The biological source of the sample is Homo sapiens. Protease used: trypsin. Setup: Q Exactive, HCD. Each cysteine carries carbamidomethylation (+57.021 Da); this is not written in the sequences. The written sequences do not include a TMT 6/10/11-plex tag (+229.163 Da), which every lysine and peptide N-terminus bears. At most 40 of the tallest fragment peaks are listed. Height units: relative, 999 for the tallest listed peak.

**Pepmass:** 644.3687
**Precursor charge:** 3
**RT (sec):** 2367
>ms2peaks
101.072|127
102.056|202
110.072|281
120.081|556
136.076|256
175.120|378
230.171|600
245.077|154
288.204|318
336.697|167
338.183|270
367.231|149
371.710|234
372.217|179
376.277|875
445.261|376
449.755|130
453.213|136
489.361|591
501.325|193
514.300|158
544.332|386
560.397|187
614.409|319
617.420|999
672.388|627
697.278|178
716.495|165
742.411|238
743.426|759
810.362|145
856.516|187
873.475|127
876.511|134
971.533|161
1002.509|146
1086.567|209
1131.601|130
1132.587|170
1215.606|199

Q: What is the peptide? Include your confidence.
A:
1) SQVQALDDEVGALK	0.99

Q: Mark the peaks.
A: 376.277: y1; 489.361: y2; 560.397: y3; 617.420: y4; 716.495: y5; 445.261: b2; 544.332: b3; 672.388: b4; 743.426: b5; 856.516: b6; 971.533: b7; 1086.567: b8; 1215.606: b9; 245.077: int. DE; 101.072: imm(Q); 102.056: imm(E); 230.171: intact tag

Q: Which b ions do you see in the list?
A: b2, b3, b4, b5, b6, b7, b8 and b9.

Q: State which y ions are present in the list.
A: y1, y2, y3, y4 and y5.

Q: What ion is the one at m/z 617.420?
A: The peak at m/z 617.420 is y4: the last 4 residues (GALK), charge 1+.

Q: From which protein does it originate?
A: Multimerin-2 (MMRN2, Q9H8L6), residues 566 to 579.